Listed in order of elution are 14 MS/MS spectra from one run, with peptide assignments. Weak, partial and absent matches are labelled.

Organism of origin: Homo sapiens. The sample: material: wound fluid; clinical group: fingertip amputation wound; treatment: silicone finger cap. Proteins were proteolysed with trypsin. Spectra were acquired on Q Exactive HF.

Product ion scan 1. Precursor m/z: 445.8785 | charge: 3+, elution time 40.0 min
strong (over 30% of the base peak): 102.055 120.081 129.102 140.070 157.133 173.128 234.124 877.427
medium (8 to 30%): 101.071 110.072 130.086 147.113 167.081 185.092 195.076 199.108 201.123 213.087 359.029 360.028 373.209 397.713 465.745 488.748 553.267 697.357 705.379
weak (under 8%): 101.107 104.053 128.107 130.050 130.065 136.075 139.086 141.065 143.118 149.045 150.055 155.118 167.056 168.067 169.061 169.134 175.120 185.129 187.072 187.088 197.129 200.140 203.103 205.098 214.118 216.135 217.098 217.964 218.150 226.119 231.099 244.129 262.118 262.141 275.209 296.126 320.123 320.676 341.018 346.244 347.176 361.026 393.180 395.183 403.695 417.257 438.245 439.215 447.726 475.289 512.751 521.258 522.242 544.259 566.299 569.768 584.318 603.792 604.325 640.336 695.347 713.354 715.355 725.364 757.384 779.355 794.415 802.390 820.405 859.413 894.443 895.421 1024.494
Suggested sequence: ETEGLRQEMS[Formyl]K
Estimated confidence: probable, 90%
Formula: C53H90N16O22S | Explained intensity: 25% | Protein: Apolipoprotein A-I (APOA1, P02647) | Taxon: Homo sapiens
Peak identities:
| m/z | ion |
|---|---|
| 147.113 | y1 |
| 262.141 | y2 |
| 393.180 | y3 |
| 403.695 | y6 2+ |
| 488.748 | y8 2+ |
| 553.267 | y9 2+ |
| 603.792 | y10 2+ |
| 231.099 | b2 |
| 129.102 | y1-H2O |
| 130.086 | y1-NH3 |
| 244.129 | y2-H2O |
| 395.183 | y6-NH3 2+ |
| 544.259 | y9-H2O 2+ |
| 213.087 | b2-H2O |
| 102.055 | a1 |
| 203.103 | a2 |
| 101.071 | imm(Q) |
| 101.107 | imm(K) |
| 104.053 | imm(M) |

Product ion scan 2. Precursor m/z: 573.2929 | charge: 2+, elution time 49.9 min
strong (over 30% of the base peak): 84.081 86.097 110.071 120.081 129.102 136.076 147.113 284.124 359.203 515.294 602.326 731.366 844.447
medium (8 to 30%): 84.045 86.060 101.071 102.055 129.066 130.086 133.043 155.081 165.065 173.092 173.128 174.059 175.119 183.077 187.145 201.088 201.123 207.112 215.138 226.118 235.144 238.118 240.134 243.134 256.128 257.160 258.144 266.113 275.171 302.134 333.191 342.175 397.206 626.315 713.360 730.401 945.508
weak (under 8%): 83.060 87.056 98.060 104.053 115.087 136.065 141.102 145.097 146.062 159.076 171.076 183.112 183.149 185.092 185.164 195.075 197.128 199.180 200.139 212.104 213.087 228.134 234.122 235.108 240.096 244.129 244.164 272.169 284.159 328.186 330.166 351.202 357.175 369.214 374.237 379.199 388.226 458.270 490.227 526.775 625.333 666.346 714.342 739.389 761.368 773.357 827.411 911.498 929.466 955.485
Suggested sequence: [Acetyl]-ASTLESGVPSR
Estimated confidence: probable, 85%
Formula: C47H80N14O19 | Explained intensity: 48%
Peak identities:
| m/z | ion |
|---|---|
| 175.119 | y1 |
| 359.203 | y3 |
| 458.270 | y4 |
| 515.294 | y5 |
| 602.326 | y6 |
| 731.366 | y7 |
| 844.447 | y8 |
| 945.508 | y9 |
| 201.088 | b2 |
| 302.134 | b3 |
| 342.175 | y3-NH3 |
| 713.360 | y7-H2O |
| 714.342 | y7-NH3 |
| 183.077 | b2-H2O |
| 284.124 | b3-H2O |
| 397.206 | b4-H2O |
| 86.060 | a1 |
| 173.092 | a2 |
| 185.092 | internal-PS |
| 187.145 | internal-TL-CO |
| 197.128 | internal-VP |
| 215.138 | internal-TL |
| 226.118 | internal-SGV-H2O |
| 243.134 | internal-LE |
| 244.129 | internal-SGV |
| 284.159 | internal-VPS |
| 330.166 | internal-LES |
| 84.045 | imm(E-H2O) |
| 86.097 | imm(L/I) |
| 102.055 | imm(E) |

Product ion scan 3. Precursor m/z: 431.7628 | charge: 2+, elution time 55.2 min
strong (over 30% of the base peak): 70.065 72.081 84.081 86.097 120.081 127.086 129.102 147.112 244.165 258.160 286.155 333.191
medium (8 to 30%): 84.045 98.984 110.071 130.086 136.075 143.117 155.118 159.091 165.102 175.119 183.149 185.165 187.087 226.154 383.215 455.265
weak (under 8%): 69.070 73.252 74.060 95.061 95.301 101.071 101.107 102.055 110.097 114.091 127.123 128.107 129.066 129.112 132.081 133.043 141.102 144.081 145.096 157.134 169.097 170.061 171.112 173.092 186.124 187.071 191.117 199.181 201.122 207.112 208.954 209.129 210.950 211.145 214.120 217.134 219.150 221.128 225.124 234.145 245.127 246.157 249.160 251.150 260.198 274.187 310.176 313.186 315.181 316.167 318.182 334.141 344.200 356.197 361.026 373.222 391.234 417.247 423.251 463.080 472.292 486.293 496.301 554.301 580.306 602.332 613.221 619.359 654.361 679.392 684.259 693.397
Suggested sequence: [Delta:H(2)C(2)]-KAFVFPK
Estimated confidence: probable, 85%
Explained intensity: 41% | Protein: C-reactive protein (CRP, P02741) | Taxon: Homo sapiens
Peak identities:
| m/z | ion |
|---|---|
| 147.112 | y1 |
| 244.165 | y2 |
| 391.234 | y3 |
| 155.118 | b1 |
| 226.154 | b2 |
| 373.222 | b3 |
| 472.292 | b4 |
| 619.359 | b5 |
| 129.102 | y1-H2O |
| 130.086 | y1-NH3 |
| 209.129 | b2-NH3 |
| 356.197 | b3-NH3 |
| 455.265 | b4-NH3 |
| 602.332 | b5-NH3 |
| 127.123 | a1 |
| 423.251 | parent-NH3 2+ |
| 318.182 | internal-AFV |
| 70.065 | imm(P) |
| 72.081 | imm(V) |
| 84.081 | imm(K-NH3) |
| 101.107 | imm(K) |
| 120.081 | imm(F) |

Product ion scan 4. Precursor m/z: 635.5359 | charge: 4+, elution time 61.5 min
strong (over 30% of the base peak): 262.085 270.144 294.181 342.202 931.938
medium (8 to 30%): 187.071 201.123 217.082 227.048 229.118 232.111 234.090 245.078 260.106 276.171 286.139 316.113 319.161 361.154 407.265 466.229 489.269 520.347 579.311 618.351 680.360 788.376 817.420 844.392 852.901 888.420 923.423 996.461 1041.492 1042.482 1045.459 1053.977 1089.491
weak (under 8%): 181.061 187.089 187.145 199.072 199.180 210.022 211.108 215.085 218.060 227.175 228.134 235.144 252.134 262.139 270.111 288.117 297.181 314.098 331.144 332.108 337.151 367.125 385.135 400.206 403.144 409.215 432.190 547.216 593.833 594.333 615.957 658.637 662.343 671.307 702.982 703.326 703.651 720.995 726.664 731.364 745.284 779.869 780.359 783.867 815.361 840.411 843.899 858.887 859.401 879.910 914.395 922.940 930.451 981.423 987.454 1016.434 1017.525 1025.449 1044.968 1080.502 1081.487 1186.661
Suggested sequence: TC[Carbamidomethyl]VADESAENC[Carbamidomethyl]DK[Acetyl]SLHTLFGDK
Estimated confidence: probable, 85%
Formula: C104H163N29O41S2 | Explained intensity: 31% | Protein: Albumin (ALB, P02768) | Taxon: Homo sapiens
Peak identities:
| m/z | ion |
|---|---|
| 262.139 | y2 |
| 319.161 | y3 |
| 466.229 | y4 |
| 579.311 | y5 |
| 680.360 | y6 |
| 817.420 | y7 |
| 409.215 | y7 2+ |
| 1017.525 | y9 |
| 262.085 | b2 |
| 361.154 | b3 |
| 432.190 | b4 |
| 547.216 | b5 |
| 662.343 | y6-H2O |
| 400.206 | y7-H2O 2+ |
| 779.869 | y13-H2O 2+ |
| 780.359 | y13-NH3 2+ |
| 844.392 | y14-H2O 2+ |
| 879.910 | y15-H2O 2+ |
| 923.423 | y16-H2O 2+ |
| 1045.459 | y18-H2O 2+ |
| 745.284 | b7-H2O |
| 234.090 | a2 |
| 286.139 | internal-VAD |
| 288.117 | internal-ESA |
| 314.098 | internal-DES-H2O |
| 316.113 | internal-ADE |
| 331.144 | internal-C[Carbamidomethyl]VA |
| 332.108 | internal-DES |
| 403.144 | internal-ADES |

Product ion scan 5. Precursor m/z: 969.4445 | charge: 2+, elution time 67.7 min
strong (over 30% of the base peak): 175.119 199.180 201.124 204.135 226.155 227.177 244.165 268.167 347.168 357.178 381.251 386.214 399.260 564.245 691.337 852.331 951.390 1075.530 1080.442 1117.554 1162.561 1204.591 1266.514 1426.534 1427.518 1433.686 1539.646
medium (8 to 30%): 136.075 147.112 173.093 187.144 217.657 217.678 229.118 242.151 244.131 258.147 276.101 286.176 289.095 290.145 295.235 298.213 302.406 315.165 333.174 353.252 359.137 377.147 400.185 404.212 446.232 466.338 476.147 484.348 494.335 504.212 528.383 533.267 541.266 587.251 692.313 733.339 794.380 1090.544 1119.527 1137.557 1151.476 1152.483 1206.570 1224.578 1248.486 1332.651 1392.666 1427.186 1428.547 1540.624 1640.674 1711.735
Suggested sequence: LLATLC[Carbamidomethyl]S[Formyl]AEVC[Carbamidomethyl]QC[Carbamidomethyl]AEGK
Estimated confidence: probable, 90%
Formula: C78H132N22O29S3 | Explained intensity: 44%
Peak identities:
| m/z | ion |
|---|---|
| 147.112 | y1 |
| 204.135 | y2 |
| 333.174 | y3 |
| 404.212 | y4 |
| 564.245 | y5 |
| 692.313 | y6 |
| 852.331 | y7 |
| 951.390 | y8 |
| 1080.442 | y9 |
| 1151.476 | y10 |
| 1266.514 | y11 |
| 1426.534 | y12 |
| 1539.646 | y13 |
| 1640.674 | y14 |
| 1711.735 | y15 |
| 227.177 | b2 |
| 298.213 | b3 |
| 399.260 | b4 |
| 315.165 | y3-H2O |
| 1248.486 | y11-H2O |
| 381.251 | b4-H2O |
| 494.335 | b5-H2O |
| 199.180 | a2 |
| 268.167 | internal-LAT-H2O |
| 286.176 | internal-LAT |
| 476.147 | internal-C[Carbamidomethyl]S[Formyl]AE |
| 1152.483 | y10 M+1 |

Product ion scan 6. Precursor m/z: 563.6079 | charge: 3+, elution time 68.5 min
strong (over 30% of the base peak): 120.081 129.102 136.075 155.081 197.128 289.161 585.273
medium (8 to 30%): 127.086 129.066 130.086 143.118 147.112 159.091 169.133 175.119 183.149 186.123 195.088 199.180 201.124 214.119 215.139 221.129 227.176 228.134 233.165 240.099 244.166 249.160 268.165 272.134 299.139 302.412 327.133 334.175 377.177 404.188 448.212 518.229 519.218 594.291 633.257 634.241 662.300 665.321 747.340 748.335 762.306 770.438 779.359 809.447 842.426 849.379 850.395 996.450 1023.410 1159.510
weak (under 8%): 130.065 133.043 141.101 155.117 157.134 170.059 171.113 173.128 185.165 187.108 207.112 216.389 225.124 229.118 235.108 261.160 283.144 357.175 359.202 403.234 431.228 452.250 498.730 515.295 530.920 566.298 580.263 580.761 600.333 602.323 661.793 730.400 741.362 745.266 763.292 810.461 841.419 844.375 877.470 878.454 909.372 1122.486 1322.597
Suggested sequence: VPGLYYFTYHASS[Formyl]R
Estimated confidence: uncertain, 50%
Other candidates: VPGLYYFTYHAS[Formyl]SR (uncertain, 40%)
Protein: Complement C1q subcomponent subunit B (C1QB, P02746) | Taxon: Homo sapiens
Peak identities (best match):
| m/z | ion |
|---|---|
| 175.119 | y1 |
| 377.177 | y3 |
| 448.212 | y4 |
| 585.273 | y5 |
| 748.335 | y6 |
| 849.379 | y7 |
| 996.450 | y8 |
| 498.730 | y8 2+ |
| 1159.510 | y9 |
| 580.263 | y9 2+ |
| 661.793 | y10 2+ |
| 197.128 | b2 |
| 272.134 | y2-H2O |
| 169.133 | a2 |
| 268.165 | internal-PGL |
| 334.175 | internal-GLY |
| 431.228 | internal-PGLY |
| 594.291 | internal-PGLYY |
| 741.362 | internal-PGLYYF |
| 120.081 | imm(F) |
| 136.075 | imm(Y) |
| 580.761 | y9 2+ M+1 |

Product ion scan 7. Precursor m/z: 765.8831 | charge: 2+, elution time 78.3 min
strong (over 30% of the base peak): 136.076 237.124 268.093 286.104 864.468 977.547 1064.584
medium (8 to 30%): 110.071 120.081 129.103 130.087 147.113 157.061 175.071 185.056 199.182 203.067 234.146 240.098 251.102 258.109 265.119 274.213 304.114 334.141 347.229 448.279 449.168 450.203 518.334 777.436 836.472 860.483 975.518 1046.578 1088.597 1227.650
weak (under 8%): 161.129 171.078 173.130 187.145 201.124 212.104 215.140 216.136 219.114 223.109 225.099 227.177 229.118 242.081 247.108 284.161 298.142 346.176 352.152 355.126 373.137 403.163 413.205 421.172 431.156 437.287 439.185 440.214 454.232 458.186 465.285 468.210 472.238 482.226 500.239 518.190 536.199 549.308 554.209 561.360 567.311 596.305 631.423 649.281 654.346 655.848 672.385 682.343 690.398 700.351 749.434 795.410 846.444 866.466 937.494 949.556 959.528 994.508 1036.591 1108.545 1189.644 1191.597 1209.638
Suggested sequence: DSTYSLSST[Formyl]LTLSK
Estimated confidence: favoured, 75%
Other candidates: DSTYSLSS[Formyl]TLTLSK (outside chance, 10%)
Peak identities (best match):
| m/z | ion |
|---|---|
| 147.113 | y1 |
| 234.146 | y2 |
| 347.229 | y3 |
| 448.279 | y4 |
| 561.360 | y5 |
| 690.398 | y6 |
| 777.436 | y7 |
| 864.468 | y8 |
| 977.547 | y9 |
| 1064.584 | y10 |
| 1227.650 | y11 |
| 203.067 | b2 |
| 304.114 | b3 |
| 554.209 | b5 |
| 129.103 | y1-H2O |
| 130.087 | y1-NH3 |
| 216.136 | y2-H2O |
| 672.385 | y6-H2O |
| 1046.578 | y10-H2O |
| 1209.638 | y11-H2O |
| 655.848 | y12-H2O 2+ |
| 185.056 | b2-H2O |
| 286.104 | b3-H2O |
| 449.168 | b4-H2O |
| 536.199 | b5-H2O |
| 649.281 | b6-H2O |
| 175.071 | a2 |
| 173.130 | internal-SL-CO |
| 187.145 | internal-LT-CO |
| 201.124 | internal-SL |
| 215.140 | internal-LT |
| 223.109 | internal-YS-CO |
| 237.124 | internal-TY-CO |
| 247.108 | internal-TY-H2O |
| 251.102 | internal-YS |
| 265.119 | internal-TY |
| 334.141 | internal-STY-H2O |
| 352.152 | internal-STY |
| 439.185 | internal-STYS |
| 136.076 | imm(Y) |

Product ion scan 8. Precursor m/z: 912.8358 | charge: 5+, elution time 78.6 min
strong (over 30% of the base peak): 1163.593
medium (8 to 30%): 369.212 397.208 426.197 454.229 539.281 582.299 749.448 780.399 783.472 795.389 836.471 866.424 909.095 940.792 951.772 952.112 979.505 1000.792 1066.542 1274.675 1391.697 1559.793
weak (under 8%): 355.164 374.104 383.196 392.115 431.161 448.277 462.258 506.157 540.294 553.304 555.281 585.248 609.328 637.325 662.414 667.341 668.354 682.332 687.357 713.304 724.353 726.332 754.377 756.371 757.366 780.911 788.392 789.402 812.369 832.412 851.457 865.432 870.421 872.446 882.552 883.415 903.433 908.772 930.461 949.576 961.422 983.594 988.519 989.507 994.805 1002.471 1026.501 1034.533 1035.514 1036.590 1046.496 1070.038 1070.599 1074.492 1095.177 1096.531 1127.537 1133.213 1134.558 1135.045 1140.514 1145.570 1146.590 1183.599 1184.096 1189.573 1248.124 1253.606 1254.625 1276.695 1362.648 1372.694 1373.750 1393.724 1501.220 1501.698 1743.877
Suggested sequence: LKEC[Carbamidomethyl]C[Carbamidomethyl]EKPLLEK[Trimethyl]SHC[Carbamidomethyl]IAEVENDEM[Oxidation]PADLPSLAADFVESK
Estimated confidence: outside chance, 15%
Other candidates: LKEC[Carbamidomethyl]C[Carbamidomethyl]EK[Trimethyl]PLLEKSHC[Carbamidomethyl]IAEVENDEM[Oxidation]PADLPSLAADFVESK (outside chance, 10%); LK[Trimethyl]EC[Carbamidomethyl]C[Carbamidomethyl]EKPLLEKSHC[Carbamidomethyl]IAEVENDEM[Oxidation]PADLPSLAADFVESK (outside chance, 10%)
Peak identities (best match):
| m/z | ion |
|---|---|
| 462.258 | y4 |
| 609.328 | y5 |
| 724.353 | y6 |
| 795.389 | y7 |
| 866.424 | y8 |
| 979.505 | y9 |
| 1066.542 | y10 |
| 1163.593 | y11 |
| 582.299 | y11 2+ |
| 1276.695 | y12 |
| 1391.697 | y13 |
| 1559.793 | y15 |
| 780.399 | y15 2+ |
| 553.304 | b13 3+ |
| 1034.533 | b16 2+ |
| 1070.038 | b17 2+ |
| 1134.558 | b18 2+ |
| 1184.096 | b19 2+ |
| 909.095 | b22 3+ |
| 952.112 | b23 3+ |
| 1501.220 | b24 2+ |
| 1133.213 | b28 3+ |
| 1145.570 | y11-H2O |
| 1146.590 | y11-NH3 |
| 687.357 | y13-H2O 2+ |
| 1254.625 | b10-NH3 |
| 369.212 | internal-PSLA |
| 397.208 | internal-PADL |
| 431.161 | internal-M[Oxidation]PAD |
| 506.157 | internal-NDEM[Oxidation] |
| 555.281 | internal-PSLAAD |

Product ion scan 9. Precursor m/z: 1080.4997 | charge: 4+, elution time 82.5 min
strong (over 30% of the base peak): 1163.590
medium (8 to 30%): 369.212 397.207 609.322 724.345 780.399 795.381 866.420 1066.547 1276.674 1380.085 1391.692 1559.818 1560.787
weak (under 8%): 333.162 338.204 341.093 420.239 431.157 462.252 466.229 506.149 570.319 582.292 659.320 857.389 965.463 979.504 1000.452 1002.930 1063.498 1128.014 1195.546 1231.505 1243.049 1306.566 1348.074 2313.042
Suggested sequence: EC[Carbamidomethyl]C[Carbamidomethyl]EK[Trimethyl]PLLEKSHC[Carbamidomethyl]IAEVENDEM[Oxidation]PADLPSLAADFVESK
Estimated confidence: outside chance, 20%
Other candidates: EC[Carbamidomethyl]C[Carbamidomethyl]EKPLLEK[Trimethyl]SHC[Carbamidomethyl]IAEVENDEM[Oxidation]PADLPSLAADFVESK (outside chance, 15%)
Peak identities (best match):
| m/z | ion |
|---|---|
| 462.252 | y4 |
| 609.322 | y5 |
| 724.345 | y6 |
| 795.381 | y7 |
| 866.420 | y8 |
| 979.504 | y9 |
| 1066.547 | y10 |
| 1163.590 | y11 |
| 582.292 | y11 2+ |
| 1276.674 | y12 |
| 1391.692 | y13 |
| 780.399 | y15 2+ |
| 857.389 | b13 2+ |
| 1063.498 | b17 2+ |
| 1128.014 | b18 2+ |
| 369.212 | internal-PSLA |
| 397.207 | internal-PADL |
| 431.157 | internal-M[Oxidation]PAD |
| 506.149 | internal-NDEM[Oxidation] |

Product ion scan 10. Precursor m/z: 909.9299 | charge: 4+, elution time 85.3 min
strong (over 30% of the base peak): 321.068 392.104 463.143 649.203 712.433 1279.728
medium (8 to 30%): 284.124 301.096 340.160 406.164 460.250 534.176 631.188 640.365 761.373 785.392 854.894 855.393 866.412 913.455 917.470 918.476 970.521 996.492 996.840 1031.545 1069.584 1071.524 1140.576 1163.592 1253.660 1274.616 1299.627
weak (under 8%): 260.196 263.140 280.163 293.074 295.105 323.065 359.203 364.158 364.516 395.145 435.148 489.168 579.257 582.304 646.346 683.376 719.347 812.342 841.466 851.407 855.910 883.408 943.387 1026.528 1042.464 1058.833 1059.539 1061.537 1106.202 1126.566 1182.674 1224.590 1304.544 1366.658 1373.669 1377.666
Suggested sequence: C[Carbamidomethyl]C[Carbamidomethyl]AAADPHEC[Carbamidomethyl]YAK[Carboxymethyl]VFDEFKPLVEEPQNLIK
Estimated confidence: outside chance, 20%
Other candidates: C[Carbamidomethyl]C[Carbamidomethyl]AAADPHEC[Carbamidomethyl]YAKVFDEFK[Carboxymethyl]PLVEEPQNLIK (outside chance, 20%)
Peak identities (best match):
| m/z | ion |
|---|---|
| 260.196 | y2 |
| 712.433 | y6 |
| 841.466 | y7 |
| 970.521 | y8 |
| 1069.584 | y9 |
| 1182.674 | y10 |
| 1279.728 | y11 |
| 640.365 | y11 2+ |
| 1377.666 | y22 2+ |
| 996.840 | y24 3+ |
| 1058.833 | y26 3+ |
| 1106.202 | y28 3+ |
| 321.068 | b2 |
| 392.104 | b3 |
| 463.143 | b4 |
| 534.176 | b5 |
| 649.203 | b6 |
| 631.188 | b6-H2O |
| 293.074 | a2 |
| 435.148 | a4 |
| 284.124 | internal-ADP |
| 340.160 | internal-PQN |
| 364.158 | internal-PHE |

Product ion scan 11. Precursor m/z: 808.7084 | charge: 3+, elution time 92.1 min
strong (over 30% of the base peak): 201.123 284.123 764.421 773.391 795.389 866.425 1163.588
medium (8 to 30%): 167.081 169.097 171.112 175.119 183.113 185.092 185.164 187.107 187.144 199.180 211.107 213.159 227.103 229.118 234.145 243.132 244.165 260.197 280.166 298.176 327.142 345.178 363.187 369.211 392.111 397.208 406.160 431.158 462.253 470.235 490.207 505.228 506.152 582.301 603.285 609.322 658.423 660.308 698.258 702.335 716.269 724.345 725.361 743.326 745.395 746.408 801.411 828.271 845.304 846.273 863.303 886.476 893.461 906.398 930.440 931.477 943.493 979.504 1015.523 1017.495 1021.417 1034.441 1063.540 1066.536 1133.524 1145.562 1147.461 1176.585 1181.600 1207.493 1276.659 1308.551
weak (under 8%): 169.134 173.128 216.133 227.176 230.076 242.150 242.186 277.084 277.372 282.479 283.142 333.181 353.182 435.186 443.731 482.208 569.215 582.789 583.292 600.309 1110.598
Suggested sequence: [Delta:H(2)C(2)]-HYYIGIIETTWDYASDHGEK
Estimated confidence: favoured, 75%
Peak identities:
| m/z | ion |
|---|---|
| 333.181 | y3 |
| 470.235 | y4 |
| 743.326 | y7 |
| 906.398 | y8 |
| 1021.417 | y9 |
| 1207.493 | y10 |
| 1308.551 | y11 |
| 327.142 | b2 |
| 490.207 | b3 |
| 603.285 | b4 |
| 660.308 | b5 |
| 773.391 | b6 |
| 886.476 | b7 |
| 1015.523 | b8 |
| 609.322 | b10 2+ |
| 227.103 | y4-NH3 2+ |
| 284.123 | y5-H2O 2+ |
| 600.309 | b10-H2O 2+ |
| 745.395 | a6 |

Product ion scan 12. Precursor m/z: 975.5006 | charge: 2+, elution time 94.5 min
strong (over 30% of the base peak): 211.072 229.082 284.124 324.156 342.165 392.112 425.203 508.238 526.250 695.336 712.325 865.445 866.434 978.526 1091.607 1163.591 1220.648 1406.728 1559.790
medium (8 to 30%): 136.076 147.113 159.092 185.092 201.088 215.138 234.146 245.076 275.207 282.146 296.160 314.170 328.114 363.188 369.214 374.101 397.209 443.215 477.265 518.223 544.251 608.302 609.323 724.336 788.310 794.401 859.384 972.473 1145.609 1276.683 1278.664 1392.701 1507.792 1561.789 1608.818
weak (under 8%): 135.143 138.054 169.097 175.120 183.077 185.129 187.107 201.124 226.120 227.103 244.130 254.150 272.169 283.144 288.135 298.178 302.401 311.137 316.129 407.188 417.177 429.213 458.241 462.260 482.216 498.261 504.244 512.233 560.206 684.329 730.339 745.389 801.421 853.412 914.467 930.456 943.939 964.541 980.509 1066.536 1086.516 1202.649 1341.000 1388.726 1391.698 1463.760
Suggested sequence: [Delta:H(2)C(2)]-DSITTWEILAVSMSDKK
Estimated confidence: probable, 90%
Explained intensity: 55% | Protein: Complement C3 (C3, P01024) | Taxon: Homo sapiens
Peak identities:
| m/z | ion |
|---|---|
| 147.113 | y1 |
| 275.207 | y2 |
| 477.265 | y4 |
| 608.302 | y5 |
| 695.336 | y6 |
| 794.401 | y7 |
| 865.445 | y8 |
| 978.526 | y9 |
| 1091.607 | y10 |
| 1220.648 | y11 |
| 1406.728 | y12 |
| 1507.792 | y13 |
| 1608.818 | y14 |
| 229.082 | b2 |
| 342.165 | b3 |
| 443.215 | b4 |
| 544.251 | b5 |
| 730.339 | b6 |
| 859.384 | b7 |
| 972.473 | b8 |
| 1202.649 | y11-H2O |
| 1388.726 | y12-H2O |
| 745.389 | y13-H2O 2+ |
| 211.072 | b2-H2O |
| 324.156 | b3-H2O |
| 425.203 | b4-H2O |
| 526.250 | b5-H2O |
| 712.325 | b6-H2O |
| 201.088 | a2 |
| 314.170 | a3 |
| 169.097 | internal-VS-H2O |
| 185.129 | internal-LA |
| 187.107 | internal-VS |
| 201.124 | internal-SI |
| 215.138 | internal-IT |
| 244.130 | internal-DK |
| 288.135 | internal-TW |
| 316.129 | internal-WE |
| 417.177 | internal-TWE |
| 429.213 | internal-WEI |
| 518.223 | internal-TTWE |
| 159.092 | imm(W) |

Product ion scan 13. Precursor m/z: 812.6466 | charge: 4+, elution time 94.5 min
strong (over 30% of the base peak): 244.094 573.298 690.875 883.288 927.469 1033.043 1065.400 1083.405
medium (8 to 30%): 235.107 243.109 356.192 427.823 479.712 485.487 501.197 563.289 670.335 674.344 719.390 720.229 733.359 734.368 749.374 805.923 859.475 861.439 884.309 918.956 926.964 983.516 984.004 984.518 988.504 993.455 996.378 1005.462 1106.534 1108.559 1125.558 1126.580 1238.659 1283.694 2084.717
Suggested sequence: M[Oxidation]PC[Carbamidomethyl]AEDYLSVVLNQLC[Carbamidomethyl]VLHEK[Carboxymethyl]TPVSDR
Estimated confidence: outside chance, 35%
Peak identities:
| m/z | ion |
|---|---|
| 573.298 | y5 |
| 674.344 | y6 |
| 927.469 | y15 2+ |
| 984.004 | y16 2+ |
| 1126.580 | y19 2+ |
| 720.229 | b6 |
| 883.288 | b7 |
| 996.378 | b8 |
| 1083.405 | b9 |
| 861.439 | y14-H2O 2+ |
| 918.956 | y15-NH3 2+ |
| 1065.400 | b9-H2O |
| 243.109 | internal-NQ |
| 356.192 | internal-LNQ |

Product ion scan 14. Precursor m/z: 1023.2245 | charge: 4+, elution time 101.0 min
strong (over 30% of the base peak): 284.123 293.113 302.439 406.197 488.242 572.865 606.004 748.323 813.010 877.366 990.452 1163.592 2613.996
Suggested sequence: EYLIM[Oxidation]GLDGATYDLEGHPQYLLDSNSWIEEMPSER isolated at M+2
Estimated confidence: uncertain, 45%
Other candidates: EYLIMGLDGATYDLEGHPQYLLDSNSW[Oxidation]IEEMPSER isolated at M+2 (outside chance, 10%)
Peak identities (best match):
| m/z | ion |
|---|---|
| 488.242 | y4 |
| 748.323 | y6 |
| 877.366 | y7 |
| 990.452 | y8 |
| 293.113 | b2 |
| 406.197 | b3 |